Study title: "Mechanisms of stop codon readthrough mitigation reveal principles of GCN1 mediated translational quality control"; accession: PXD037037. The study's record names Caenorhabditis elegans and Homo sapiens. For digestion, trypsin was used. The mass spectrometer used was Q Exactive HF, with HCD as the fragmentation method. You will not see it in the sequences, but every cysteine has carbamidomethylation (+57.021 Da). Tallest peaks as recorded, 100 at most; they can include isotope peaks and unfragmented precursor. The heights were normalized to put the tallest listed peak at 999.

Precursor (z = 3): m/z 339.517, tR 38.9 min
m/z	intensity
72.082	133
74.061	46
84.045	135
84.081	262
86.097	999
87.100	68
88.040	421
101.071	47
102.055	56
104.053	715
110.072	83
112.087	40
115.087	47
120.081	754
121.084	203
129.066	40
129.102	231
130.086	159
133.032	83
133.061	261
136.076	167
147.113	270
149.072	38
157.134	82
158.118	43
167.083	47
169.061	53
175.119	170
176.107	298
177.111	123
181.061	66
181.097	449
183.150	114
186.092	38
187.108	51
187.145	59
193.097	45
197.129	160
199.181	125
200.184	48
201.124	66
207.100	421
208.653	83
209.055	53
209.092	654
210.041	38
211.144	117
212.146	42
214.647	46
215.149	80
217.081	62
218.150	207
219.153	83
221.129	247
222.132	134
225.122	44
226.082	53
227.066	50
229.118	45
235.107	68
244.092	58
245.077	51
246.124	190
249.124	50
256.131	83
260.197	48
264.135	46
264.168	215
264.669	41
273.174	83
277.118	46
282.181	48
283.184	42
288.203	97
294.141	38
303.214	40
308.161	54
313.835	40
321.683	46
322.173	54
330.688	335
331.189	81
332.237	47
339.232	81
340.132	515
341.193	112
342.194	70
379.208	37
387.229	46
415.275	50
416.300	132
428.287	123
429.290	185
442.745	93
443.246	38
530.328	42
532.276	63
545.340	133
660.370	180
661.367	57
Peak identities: y1 +K (147.11), y1++ (74.06), y2 +R (303.21), y3 +L (416.30), y3++ (208.65), y4 +E (545.34), y4++ (273.17), y5 +D (660.37), y5++ (330.69), y6++ +L (387.23), b2 +DQ (244.09), y1-H2O (129.10), y1-NH3 (130.09), y4-H2O++ (264.17), y5-H2O++ (321.68), y5-NH3++ (322.17), y7-NH3++ (442.75), b2-H2O (226.08), b2-NH3 (227.07), a1 (88.04), imm(E-H2O) (84.05), imm(K-NH3) (84.08), imm(L/I) (86.10), imm(Q) (101.07), imm(E) (102.06), imm(R-NH3) (112.09), imm(L/I) isotope (87.10), y4-H2O++ isotope (264.67), y5++ isotope (331.19), y7-NH3++ isotope (443.25)
Leading candidate: DQLDELRK
Chance of being right: 0.98
PTMs: none; Theoretical neutral mass: 1015.5298 Da; Matched intensity: 33%; Measured neutral mass: 1015.529 Da; Order taken from the database: D1-Q2